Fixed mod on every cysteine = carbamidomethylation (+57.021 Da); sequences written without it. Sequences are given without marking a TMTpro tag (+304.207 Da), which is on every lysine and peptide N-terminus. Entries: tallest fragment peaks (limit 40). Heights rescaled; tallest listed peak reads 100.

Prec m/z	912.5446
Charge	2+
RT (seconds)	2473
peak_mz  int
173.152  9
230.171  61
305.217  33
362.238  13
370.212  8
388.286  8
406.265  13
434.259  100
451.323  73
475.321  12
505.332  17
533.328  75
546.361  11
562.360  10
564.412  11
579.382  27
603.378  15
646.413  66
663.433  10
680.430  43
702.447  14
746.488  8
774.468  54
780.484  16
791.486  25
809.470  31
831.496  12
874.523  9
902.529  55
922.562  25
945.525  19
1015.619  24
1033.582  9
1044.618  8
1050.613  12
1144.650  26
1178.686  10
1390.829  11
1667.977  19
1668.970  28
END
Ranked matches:
- EVLQQLETQK | 99%
Theoretical neutral mass: 1823.0650 Da; Error: +5.3 ppm; Source protein: Geranylgeranyl transferase type-2 subunit alpha (Rabggta, Q9JHK4); Species: Mus musculus; Residues the ladder does not order: none
Marked peaks:
| m/z | ion |
|---|---|
| 305.217 | cleaved tag |
| 370.212 | int LQQ |
| 406.265 | a1 |
| 434.259 | b1 |
| 451.323 | y1 |
| 505.332 | a2 |
| 533.328 | b2 |
| 562.360 | y2-NH3 |
| 579.382 | y2 |
| 646.413 | b3 |
| 680.430 | y3 |
| 774.468 | b4 |
| 809.470 | y4 |
| 902.529 | b5 |
| 922.562 | y5 |
| 1015.619 | b6 |
| 1033.582 | y6-NH3 |
| 1050.613 | y6 |
| 1144.650 | b7 |
| 1178.686 | y7 |
| 1390.829 | y9 |
Further peaks fit a co-eluting peptide: GLAGVENVSELK (2+), giving b2 475.321, b3 546.361, b4 603.378, b5 702.447, y4 780.484, b6 831.496

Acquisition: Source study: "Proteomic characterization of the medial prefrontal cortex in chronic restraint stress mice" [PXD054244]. The sample material stems from Mus musculus. The sample: material: medial prefrontal cortex. Digestion of the proteins employed trypsin. The instrument used was Orbitrap Fusion Lumos.